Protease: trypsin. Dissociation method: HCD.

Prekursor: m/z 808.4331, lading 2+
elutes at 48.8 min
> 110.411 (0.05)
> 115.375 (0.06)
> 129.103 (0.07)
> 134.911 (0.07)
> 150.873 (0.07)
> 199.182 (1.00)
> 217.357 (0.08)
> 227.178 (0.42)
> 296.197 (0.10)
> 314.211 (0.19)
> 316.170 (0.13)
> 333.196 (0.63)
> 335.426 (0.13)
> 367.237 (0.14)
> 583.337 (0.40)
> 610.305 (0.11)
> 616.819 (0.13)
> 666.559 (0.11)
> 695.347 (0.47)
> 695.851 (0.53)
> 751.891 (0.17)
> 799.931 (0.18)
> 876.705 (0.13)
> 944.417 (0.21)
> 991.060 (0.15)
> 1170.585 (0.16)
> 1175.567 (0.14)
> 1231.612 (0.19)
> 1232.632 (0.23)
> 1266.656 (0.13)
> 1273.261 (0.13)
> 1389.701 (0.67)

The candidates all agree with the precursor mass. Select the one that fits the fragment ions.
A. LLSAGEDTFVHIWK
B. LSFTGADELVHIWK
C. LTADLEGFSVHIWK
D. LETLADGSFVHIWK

A, peptide LLSAGEDTFVHIWK.

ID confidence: 0.99
Assignments:
129.103 y1-H2O
199.182 a2
227.178 b2
296.197 b3-H2O
314.211 b3
316.170 y2-NH3
333.196 y2
367.237 b4-H2O
583.337 y4
695.347 y12(2+)
695.851 y12(2+) M+1
751.891 y13(2+)
799.931 precursor-NH3(2+)
1170.585 b11
1231.612 y10
1389.701 y12